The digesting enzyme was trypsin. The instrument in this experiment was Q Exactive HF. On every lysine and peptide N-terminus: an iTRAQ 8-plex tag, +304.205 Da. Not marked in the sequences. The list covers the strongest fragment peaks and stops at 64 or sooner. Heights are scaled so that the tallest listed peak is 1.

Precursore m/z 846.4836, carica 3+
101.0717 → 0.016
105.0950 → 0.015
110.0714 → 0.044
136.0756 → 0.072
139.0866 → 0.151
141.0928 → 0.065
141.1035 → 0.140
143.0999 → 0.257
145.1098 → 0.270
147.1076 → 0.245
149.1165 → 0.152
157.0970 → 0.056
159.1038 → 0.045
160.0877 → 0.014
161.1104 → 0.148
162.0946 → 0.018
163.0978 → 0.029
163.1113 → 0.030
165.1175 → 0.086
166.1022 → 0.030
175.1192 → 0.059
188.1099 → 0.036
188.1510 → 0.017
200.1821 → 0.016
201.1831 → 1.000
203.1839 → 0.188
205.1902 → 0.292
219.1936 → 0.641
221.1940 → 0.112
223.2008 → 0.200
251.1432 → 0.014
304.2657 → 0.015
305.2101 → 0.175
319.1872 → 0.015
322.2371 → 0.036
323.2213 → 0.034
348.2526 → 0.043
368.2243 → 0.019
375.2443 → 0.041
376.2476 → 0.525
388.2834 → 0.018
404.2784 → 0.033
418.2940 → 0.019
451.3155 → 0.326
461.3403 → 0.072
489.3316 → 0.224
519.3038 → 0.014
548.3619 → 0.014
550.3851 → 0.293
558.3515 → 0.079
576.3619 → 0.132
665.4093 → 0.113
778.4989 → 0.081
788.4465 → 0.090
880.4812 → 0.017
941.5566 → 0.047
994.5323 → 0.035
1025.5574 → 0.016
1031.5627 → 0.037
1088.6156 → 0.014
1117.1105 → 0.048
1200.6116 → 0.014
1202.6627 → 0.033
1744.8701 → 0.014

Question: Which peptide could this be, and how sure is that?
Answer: AISPDKDNFYLDVK
Certainty: 0.99

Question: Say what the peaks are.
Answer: 136.08 (immonium Y) | 305.21 (tag ion) | 348.25 (a1+) | 376.25 (b1+) | 451.32 (y1+) | 461.34 (a2+) | 489.33 (b2+) | 548.36 (a3+) | 550.39 (y2+) | 558.35 (b3-H2O+) | 576.36 (b3+) | 665.41 (y3+) | 778.50 (y4+) | 788.45 (b5+) | 880.48 (b10++) | 941.56 (y5+) | 994.53 (b12++) | 1088.62 (y6+) | 1202.66 (y7+)

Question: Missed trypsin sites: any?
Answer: Total missed: 1 (after K6).

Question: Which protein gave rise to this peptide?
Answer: NAD(P) transhydrogenase, mitochondrial (A0A3Q1H1D4), residues 399 to 412.

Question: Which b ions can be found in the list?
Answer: b1, b2, b3, b5, b10 and b12.